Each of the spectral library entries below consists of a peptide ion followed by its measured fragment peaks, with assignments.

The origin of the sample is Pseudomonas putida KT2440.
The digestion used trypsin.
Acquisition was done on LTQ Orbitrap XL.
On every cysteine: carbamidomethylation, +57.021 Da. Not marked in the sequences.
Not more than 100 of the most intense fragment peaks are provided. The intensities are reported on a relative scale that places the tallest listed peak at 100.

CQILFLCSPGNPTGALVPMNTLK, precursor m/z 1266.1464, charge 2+
<peaks>
289.097 24 b2
402.180 27 b3
515.267 9 b4
662.337 12 b5
703.380 100 y6
775.419 5 b6
802.454 5 y7
807.430 4
1043.014 14
1043.529 20
1241.689 27 y12
1509.812 30 y15
1596.852 14 y16
1756.868 19 y17
1869.935 9 y18
2016.983 2
2018.053 4
</peaks>
How sure: probable

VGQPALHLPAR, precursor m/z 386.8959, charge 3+
<peaks>
84.045 20 imm. Q-NH3
86.097 67 imm. L/I
101.071 39 imm. Q
110.071 16 imm. H
120.080 20
129.102 16 a2
141.101 4 internal PA-CO
157.096 14 b2
169.060 8
169.096 28 internal PA
175.119 37 y1
186.087 26 internal GQ
282.180 4 internal PAL
297.179 18 y5(2+)
343.208 56 y3
353.721 9 y6(2+)
389.237 4 y7(2+)
390.231 8
437.766 100 y8(2+)
456.291 34 y4
493.285 13 y9-NH3(2+)
593.349 41 y5
706.429 8 y6
874.521 32 y8
</peaks>
How sure: confident